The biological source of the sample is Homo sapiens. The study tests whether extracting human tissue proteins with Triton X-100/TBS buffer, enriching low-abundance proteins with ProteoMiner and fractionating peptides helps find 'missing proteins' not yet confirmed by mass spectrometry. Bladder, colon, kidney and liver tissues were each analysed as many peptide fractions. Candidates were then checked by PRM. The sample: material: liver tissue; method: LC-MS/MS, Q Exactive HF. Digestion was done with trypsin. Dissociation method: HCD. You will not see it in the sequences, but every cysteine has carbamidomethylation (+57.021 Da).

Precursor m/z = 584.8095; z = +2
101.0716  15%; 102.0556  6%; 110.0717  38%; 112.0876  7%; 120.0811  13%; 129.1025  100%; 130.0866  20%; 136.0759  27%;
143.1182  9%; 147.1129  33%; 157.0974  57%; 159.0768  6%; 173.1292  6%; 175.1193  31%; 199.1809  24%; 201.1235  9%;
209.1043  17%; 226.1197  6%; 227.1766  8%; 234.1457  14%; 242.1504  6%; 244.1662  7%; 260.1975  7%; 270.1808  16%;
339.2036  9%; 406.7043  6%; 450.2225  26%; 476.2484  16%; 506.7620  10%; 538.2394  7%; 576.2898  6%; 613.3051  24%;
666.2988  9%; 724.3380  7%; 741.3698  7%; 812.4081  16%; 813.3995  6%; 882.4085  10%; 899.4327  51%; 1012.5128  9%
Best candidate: [+43.0058]-LISAQHNQSK
Certainty: 99%
Modified residues: carbamylation on the N-terminus
Formula: C48H81N17O17
Calculated monoisotopic mass: 1167.5996 Da
Matched intensity: 73%
Bonds covered: 8 of 9
Source protein: Spectrin alpha chain, erythrocytic 1 (SPTA1, P02549)
Precursor neutral mass: 1167.604 Da
Residues the ladder does not order: N7-Q8
Annotated peaks:
101.0716  15% <imm Q>; 102.0556  6% <?>; 110.0717  38% <imm H>; 112.0876  7% <?>; 120.0811  13% <?>; 129.1025  100% <a1>; 130.0866  20% <y1-NH3>; 136.0759  27% <?>;
143.1182  9% <?>; 147.1129  33% <y1>; 157.0974  57% <b1>; 159.0768  6% <internal SA>; 173.1292  6% <internal IS-CO>; 175.1193  31% <?>; 199.1809  24% <?>; 201.1235  9% <internal IS>;
209.1043  17% <?>; 226.1197  6% <?>; 227.1766  8% <?>; 234.1457  14% <y2>; 242.1504  6% <?>; 244.1662  7% <?>; 260.1975  7% <?>; 270.1808  16% <b2>;
339.2036  9% <b3-H2O>; 406.7043  6% <y7^2+>; 450.2225  26% <y8^2+>; 476.2484  16% <y4>; 506.7620  10% <y9^2+>; 538.2394  7% <?>; 576.2898  6% <precursor-NH3^2+>; 613.3051  24% <y5>;
666.2988  9% <?>; 724.3380  7% <y6-NH3>; 741.3698  7% <y6>; 812.4081  16% <y7>; 813.3995  6% <?>; 882.4085  10% <y8-NH3>; 899.4327  51% <y8>; 1012.5128  9% <y9>